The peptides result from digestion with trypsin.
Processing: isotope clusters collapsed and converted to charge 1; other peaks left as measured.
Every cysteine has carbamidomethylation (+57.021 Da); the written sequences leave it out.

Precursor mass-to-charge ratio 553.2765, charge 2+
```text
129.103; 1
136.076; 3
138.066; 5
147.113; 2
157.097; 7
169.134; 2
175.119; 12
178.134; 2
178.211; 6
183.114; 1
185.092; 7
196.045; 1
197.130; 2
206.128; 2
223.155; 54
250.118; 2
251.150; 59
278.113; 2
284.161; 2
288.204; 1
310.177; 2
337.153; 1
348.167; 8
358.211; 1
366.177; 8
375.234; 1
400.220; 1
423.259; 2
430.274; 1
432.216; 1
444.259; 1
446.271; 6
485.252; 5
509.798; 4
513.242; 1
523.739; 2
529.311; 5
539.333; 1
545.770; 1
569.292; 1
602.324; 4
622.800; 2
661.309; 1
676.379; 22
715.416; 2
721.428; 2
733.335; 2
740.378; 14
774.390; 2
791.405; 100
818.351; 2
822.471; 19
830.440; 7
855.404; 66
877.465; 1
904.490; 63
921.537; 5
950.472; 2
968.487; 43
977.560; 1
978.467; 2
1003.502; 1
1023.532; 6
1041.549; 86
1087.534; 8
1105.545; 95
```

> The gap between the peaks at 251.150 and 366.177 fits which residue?
Subtraction gives 115.027, which matches the residue mass of aspartate (D) (115.027).

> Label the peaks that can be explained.
y1 +R 175.119, y2 +I 288.204, y3 +S 375.234, y4 +A 446.271, y6 +FM(+15.99) 740.378, y7 +D 855.404, y8 +L 968.487, b2 +HL 251.150, b3 +D 366.177, b4 +F 513.242, b7 +M(+15.99)AS 818.351, y3-NH3 358.211, y5-CH4SO 529.311, y6-CH4SO 676.379, y7-CH4SO 791.405, y8-CH4SO 904.490, y8-H2O 950.472, b3-H2O 348.167, a2 223.155, a4 485.252, prec 1105.545

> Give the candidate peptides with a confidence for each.
HLDFM(+15.99)ASIR [confident]

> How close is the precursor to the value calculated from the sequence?
The error is -0.2 ppm, given a calculated m/z of 553.2766.

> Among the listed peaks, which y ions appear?
y1, y2, y3, y4, y6, y7 and y8.

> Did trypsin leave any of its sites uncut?
Missed sites: 0.

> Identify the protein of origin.
Kinesin light chain (LOC113503845, A0A7E5WLX2, Trichoplusia ni), residues 141 to 149.